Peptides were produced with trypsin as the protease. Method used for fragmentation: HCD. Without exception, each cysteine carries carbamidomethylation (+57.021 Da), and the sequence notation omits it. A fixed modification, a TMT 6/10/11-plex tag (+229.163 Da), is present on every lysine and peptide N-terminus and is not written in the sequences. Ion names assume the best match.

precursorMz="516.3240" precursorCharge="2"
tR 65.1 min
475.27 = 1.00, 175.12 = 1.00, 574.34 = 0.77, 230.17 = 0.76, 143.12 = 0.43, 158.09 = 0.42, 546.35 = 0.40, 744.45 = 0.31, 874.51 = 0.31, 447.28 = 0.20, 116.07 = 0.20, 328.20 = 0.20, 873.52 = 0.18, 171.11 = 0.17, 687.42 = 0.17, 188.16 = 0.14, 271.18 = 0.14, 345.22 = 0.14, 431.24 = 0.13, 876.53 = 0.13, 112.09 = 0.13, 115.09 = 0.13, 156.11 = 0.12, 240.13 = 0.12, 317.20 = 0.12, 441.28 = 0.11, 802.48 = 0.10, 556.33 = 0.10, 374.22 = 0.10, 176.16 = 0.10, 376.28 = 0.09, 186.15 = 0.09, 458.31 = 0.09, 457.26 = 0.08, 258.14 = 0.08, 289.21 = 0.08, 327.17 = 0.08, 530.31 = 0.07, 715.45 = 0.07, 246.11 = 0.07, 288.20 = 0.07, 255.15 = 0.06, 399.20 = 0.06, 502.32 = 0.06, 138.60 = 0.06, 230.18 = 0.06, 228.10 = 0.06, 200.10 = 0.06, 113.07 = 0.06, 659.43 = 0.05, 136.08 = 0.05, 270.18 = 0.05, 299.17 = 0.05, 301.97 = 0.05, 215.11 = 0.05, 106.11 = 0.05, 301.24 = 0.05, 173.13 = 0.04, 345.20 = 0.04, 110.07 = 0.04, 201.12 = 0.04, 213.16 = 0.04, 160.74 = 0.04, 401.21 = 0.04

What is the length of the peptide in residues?
The peptide has 8 residues.

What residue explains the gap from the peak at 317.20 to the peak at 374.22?
The separation is 57.02, consistent with glycine (G) at residue mass 57.02.

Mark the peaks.
112.09 → R-NH3 immonium
143.12 → internal IG-CO
158.09 → y1-NH3
171.11 → internal IG
173.13 → internal TV-CO
175.12 → y1
201.12 → internal TV
213.16 → internal VI
230.17 → intact tag
240.13 → internal GTV-H2O
258.14 → internal GTV
270.18 → internal VIG
271.18 → y2-NH3
288.20 → y2
289.21 → a1
317.20 → b1
328.20 → y3-NH3
345.22 → y3
374.22 → b2
441.28 → y4-NH3
447.28 → a3
457.26 → b3-H2O
458.31 → y4
475.27 → b3
546.35 → a4
556.33 → b4-H2O
574.34 → b4
659.43 → a5
687.42 → b5
715.45 → y7
744.45 → b6

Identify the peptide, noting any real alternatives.
  SGTVIGIR (0.99)

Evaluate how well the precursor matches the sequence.
The calculated m/z equals 516.3242; accordingly, the error equals -0.3 ppm.

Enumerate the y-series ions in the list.
y1, y2, y3, y4 and y7.